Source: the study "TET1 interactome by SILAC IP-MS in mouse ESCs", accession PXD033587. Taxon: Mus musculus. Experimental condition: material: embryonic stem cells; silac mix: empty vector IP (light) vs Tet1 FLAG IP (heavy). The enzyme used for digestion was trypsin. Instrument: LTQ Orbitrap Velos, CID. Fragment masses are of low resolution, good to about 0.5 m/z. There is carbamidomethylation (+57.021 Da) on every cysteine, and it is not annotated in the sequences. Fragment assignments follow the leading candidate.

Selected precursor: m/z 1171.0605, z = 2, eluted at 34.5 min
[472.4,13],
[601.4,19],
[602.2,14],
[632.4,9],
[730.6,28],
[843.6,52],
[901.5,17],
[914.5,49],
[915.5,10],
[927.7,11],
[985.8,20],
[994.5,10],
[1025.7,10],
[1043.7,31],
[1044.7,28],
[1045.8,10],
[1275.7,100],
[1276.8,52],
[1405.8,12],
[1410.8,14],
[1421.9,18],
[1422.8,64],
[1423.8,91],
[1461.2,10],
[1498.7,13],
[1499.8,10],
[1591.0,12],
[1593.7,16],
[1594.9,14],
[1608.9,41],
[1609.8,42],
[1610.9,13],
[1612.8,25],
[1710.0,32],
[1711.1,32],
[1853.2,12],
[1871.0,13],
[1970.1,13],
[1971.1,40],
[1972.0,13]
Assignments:
y3 +TWR[+10.0083]	472.4
y4 +E	601.4
y5 +E	730.6
y6 +L	843.6
y7 +A	914.5
y8 +E	1043.7
y10 +TM	1275.7
y11 +F	1422.8
y12 +W	1608.9
y13 +T	1710.0
y15 +PY	1970.1
y15(2+)	985.8
b6	632.4
b13	1498.7
b17	1971.1
y8-H2O	1025.7
y11-NH3	1405.8
y12-H2O	1591.0
b8-H2O	901.5
b12-NH3	1410.8
b14-H2O	1593.7
b16-NH3	1853.2
y7 13C	915.5
y10 13C	1276.8
b13 13C	1499.8
y12 13C	1609.8
y13 13C	1711.1
b17 13C	1972.0
Proposed sequence: VASNPYTWFTMEALEETWR[+10.0083] (near certain)
Modified residues: a heavy SILAC label on R19; Theoretical neutral mass: 2340.0760 Da; Precursor mass error: +13.0 ppm; Stretches of unproven order: V1-N4, P5-Y6, T10-M11, W18-R19